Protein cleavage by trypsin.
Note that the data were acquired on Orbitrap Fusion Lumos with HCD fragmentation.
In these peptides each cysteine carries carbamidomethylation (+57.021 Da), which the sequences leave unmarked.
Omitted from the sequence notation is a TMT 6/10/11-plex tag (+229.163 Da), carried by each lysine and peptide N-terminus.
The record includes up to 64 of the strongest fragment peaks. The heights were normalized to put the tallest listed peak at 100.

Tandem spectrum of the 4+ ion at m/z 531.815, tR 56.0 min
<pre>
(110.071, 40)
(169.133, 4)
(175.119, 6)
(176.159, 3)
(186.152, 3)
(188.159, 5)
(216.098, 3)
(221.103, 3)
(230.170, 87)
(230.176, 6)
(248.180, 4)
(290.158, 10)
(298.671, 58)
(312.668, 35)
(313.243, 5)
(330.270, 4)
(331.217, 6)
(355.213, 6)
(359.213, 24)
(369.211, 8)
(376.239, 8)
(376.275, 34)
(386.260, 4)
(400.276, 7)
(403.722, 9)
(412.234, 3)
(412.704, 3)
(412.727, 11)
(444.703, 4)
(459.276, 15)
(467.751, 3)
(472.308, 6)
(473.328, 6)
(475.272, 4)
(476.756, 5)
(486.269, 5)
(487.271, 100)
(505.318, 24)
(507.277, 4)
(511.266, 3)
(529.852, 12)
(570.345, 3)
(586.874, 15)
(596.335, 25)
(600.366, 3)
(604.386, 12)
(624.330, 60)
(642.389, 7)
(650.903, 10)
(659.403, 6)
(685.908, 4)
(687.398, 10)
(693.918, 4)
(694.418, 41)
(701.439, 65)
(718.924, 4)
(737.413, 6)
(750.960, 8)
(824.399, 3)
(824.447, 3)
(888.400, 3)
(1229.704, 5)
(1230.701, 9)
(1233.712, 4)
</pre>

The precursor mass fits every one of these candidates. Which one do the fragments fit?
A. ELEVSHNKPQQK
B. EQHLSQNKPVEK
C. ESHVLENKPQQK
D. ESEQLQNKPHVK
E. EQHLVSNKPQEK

Answer: B
Matched fragment ions of the b and y series: 2 for A, 19 for B, 2 for C, 2 for D and 10 for E.

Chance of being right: 0.99
Ions assigned:
immonium H: 110.071
int(SQ): 216.098
tag ion: 230.170
b3(2+): 312.668
a1: 331.217
b1: 359.213
b4(2+): 369.211
y1: 376.275
b5-H2O(2+): 403.722
b5(2+): 412.727
a2: 459.276
b6-H2O(2+): 467.751
int(NK): 472.308
b8(3+): 475.272
b6(2+): 476.756
b2: 487.271
y2: 505.318
y5(2+): 529.852
y6(2+): 586.874
a3: 596.335
int(QNK): 600.366
y3: 604.386
b3: 624.330
y7-NH3(2+): 642.389
y7(2+): 650.903
y8-NH3(2+): 685.908
int(SQNK): 687.398
y8(2+): 694.418
y4: 701.439
b4: 737.413
y9(2+): 750.960
b5: 824.447